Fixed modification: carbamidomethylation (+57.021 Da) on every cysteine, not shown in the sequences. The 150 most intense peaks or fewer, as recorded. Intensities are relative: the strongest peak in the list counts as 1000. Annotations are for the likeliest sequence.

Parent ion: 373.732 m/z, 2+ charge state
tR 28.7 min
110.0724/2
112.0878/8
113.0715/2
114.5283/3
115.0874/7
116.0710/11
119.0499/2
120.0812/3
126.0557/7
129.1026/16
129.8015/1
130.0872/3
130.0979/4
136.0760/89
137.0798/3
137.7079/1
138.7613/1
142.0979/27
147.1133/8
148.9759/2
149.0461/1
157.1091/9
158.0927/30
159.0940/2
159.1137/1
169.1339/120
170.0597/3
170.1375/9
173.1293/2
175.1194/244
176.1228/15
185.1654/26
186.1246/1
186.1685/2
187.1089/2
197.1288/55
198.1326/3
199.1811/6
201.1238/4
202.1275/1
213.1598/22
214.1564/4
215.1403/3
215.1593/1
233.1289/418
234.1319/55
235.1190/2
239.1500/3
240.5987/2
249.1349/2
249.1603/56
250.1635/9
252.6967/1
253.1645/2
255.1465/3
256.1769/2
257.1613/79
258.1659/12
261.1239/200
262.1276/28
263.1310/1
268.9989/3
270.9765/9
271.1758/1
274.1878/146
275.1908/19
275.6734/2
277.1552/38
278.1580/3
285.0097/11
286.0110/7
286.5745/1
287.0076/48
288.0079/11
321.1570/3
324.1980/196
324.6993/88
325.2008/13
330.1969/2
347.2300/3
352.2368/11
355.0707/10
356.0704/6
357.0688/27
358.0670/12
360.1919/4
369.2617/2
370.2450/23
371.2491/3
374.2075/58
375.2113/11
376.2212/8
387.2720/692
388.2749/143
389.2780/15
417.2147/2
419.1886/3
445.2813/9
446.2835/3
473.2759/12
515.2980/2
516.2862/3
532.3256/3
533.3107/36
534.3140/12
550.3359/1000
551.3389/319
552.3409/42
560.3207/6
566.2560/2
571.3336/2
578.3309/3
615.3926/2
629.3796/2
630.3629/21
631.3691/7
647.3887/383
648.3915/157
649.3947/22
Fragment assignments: 175.12 -> y1 +R, 274.19 -> y2 +V, 387.27 -> y3 +I, 550.34 -> y4 +Y, 275.67 -> y4²⁺, 647.39 -> y5 +P, 324.20 -> y5²⁺, 197.13 -> b2 +VP, 360.19 -> b3 +Y, 473.28 -> b4 +I, 157.11 -> y1-H2O, 158.09 -> y1-NH3, 256.18 -> y2-H2O, 257.16 -> y2-NH3, 369.26 -> y3-H2O, 370.25 -> y3-NH3, 532.33 -> y4-H2O, 533.31 -> y4-NH3, 630.36 -> y5-NH3, 169.13 -> a2, 445.28 -> a4, 185.17 -> internal IV-CO, 213.16 -> internal IV, 233.13 -> internal PY-CO, 249.16 -> internal YI-CO, 261.12 -> internal PY, 277.16 -> internal YI, 374.21 -> internal PYI, 376.22 -> internal YIV, 112.09 -> immonium R-NH3, 136.08 -> immonium Y, 137.08 -> immonium Y M+1, 159.09 -> y1-NH3 M+1, 170.14 -> a2 M+1, 176.12 -> y1 M+1, 186.17 -> internal IV-CO M+1, 198.13 -> b2 M+1, 234.13 -> internal PY-CO M+1, 250.16 -> internal YI-CO M+1, 258.17 -> y2-NH3 M+1, 262.13 -> internal PY M+1, 263.13 -> internal PY M+2, 275.19 -> y2 M+1, 278.16 -> internal YI M+1, 324.70 -> y5²⁺ M+1, 325.20 -> y5²⁺ M+2, 371.25 -> y3-NH3 M+1, 375.21 -> internal PYI M+1, 388.27 -> y3 M+1, 389.28 -> y3 M+2, 446.28 -> a4 M+1, 534.31 -> y4-NH3 M+1, 551.34 -> y4 M+1, 552.34 -> y4 M+2, 631.37 -> y5-NH3 M+1, 648.39 -> y5 M+1, 649.39 -> y5 M+2
Peptide call: VPYIVR, confident, 99%
Modified residues: none | Chemical formula: C36H59N9O8 | Calculated monoisotopic mass: 745.4487 Da | Matched intensity: 94% | Bonds covered: 5 of 5 | Neutral mass: 745.449 Da | Residues whose order the peaks leave open: none

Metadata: Species: Homo sapiens. Proteins were subjected to digestion with trypsin. The technique used to fragment the peptides was HCD.